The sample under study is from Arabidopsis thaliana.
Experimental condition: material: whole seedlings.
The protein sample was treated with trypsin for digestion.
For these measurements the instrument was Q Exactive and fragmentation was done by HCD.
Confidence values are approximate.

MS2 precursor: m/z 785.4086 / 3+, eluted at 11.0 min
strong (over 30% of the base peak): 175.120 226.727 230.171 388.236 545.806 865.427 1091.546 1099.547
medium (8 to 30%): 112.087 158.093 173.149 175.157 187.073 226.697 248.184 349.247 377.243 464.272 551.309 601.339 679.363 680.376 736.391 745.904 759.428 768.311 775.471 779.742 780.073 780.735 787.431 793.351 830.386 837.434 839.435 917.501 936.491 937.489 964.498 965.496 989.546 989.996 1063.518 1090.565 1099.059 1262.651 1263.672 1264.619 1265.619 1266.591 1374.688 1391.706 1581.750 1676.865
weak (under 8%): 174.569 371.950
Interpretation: [+229.1629]-FSSQGEVQGDTVDK[+229.1629]QDR (99%)
Modified residues: a TMT 6/10/11-plex tag on the N-terminus and a TMT 6/10/11-plex tag on K14 | Calculated mass: 2353.1916 Da | Precursor mass error: +5.3 ppm | Cleavages seen: 12 of 16 | Order taken from the database: G9-D10, V12-D13, K14-D16
Assignments: 112.087 [imm R-17], 158.093 [y1-17], 175.120 [y1], 187.073 [int. GE], 230.171 [whole tag], 349.247 [a1], 377.243 [b1], 388.236 [y4^2+], 464.272 [b2], 545.806 [y7^2+], 551.309 [b3], 679.363 [b4], 680.376 [b4 isotope], 736.391 [b5], 775.471 [y4], 779.742 [prec-17^3+], 780.073 [prec-17^3+ isotope], 837.434 [a6], 865.427 [b6], 936.491 [a7], 937.489 [y15-17^2+], 964.498 [b7], 989.546 [y6], 1262.651 [y9], 1263.672 [y9 isotope], 1264.619 [b10], 1265.619 [b10 isotope]